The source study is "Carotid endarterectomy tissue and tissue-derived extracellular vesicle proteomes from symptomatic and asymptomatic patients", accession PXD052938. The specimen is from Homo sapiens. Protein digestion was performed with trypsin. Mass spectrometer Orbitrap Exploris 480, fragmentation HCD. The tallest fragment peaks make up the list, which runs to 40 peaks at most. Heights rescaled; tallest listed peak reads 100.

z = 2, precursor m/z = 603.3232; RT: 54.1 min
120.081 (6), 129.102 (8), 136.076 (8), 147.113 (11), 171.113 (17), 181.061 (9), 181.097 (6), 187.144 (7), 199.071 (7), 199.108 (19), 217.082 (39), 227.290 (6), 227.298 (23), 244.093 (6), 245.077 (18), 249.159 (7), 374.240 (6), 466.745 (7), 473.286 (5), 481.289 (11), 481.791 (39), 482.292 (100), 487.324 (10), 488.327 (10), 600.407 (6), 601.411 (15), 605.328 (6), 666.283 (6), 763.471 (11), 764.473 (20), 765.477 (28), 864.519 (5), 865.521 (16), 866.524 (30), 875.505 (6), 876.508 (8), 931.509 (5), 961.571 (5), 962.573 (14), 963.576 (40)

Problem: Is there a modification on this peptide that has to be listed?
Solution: No, nothing to report.

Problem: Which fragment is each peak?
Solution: 147.113 -> y1, 374.240 -> y3, 487.324 -> y4, 600.407 -> y5, 763.471 -> y6, 864.519 -> y7, 961.571 -> y8, 481.289 -> y8++, 245.077 -> b2, 129.102 -> y1-H2O, 217.082 -> a2, 136.076 -> Y immonium

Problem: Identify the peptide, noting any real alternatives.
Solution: DEPTYILNIK
Estimated probability: 99%

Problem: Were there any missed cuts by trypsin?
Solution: The peptide contains none.

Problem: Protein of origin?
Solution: Apolipoprotein B-100 (APOB, P04114), residues 148 to 157.

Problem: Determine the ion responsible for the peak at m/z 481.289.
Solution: m/z 481.289 is y8++: the last 8 residues (PTYILNIK), charge 2+.